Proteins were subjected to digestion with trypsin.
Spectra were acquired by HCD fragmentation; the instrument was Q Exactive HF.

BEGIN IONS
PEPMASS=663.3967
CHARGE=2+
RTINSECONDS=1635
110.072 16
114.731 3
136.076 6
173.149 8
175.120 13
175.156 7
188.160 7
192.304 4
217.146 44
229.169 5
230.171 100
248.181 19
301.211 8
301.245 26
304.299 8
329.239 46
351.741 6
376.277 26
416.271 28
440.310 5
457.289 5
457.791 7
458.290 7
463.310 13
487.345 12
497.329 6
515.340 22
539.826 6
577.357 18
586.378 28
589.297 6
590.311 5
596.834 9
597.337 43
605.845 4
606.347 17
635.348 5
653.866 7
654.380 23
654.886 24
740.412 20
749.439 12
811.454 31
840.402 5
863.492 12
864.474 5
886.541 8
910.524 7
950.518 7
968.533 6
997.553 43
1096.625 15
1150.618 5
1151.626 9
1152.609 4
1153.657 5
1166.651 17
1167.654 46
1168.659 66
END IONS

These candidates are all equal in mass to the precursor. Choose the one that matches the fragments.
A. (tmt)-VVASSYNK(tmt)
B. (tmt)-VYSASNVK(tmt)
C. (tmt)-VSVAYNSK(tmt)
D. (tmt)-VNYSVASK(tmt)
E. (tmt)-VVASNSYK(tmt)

Chosen: C ((tmt)-VSVAYNSK(tmt)). In terms of matched b and y ions, the counts are 6 for A, 4 for B, 14 for C, 7 for D and 6 for E.

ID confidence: confident
Peak labels: {"230.171": "tag ion", "329.239": "b1", "997.553": "y7", "811.454": "y5", "416.271": "b2", "586.378": "b4", "301.245": "a1", "376.277": "y1", "654.886": "precursor-17^2", "515.340": "b3", "740.412": "y4", "577.357": "y3", "463.310": "y2", "487.345": "a3", "863.492": "b6", "749.439": "b5", "950.518": "b7", "910.524": "y6", "136.076": "imm. Y", "497.329": "b3-18"}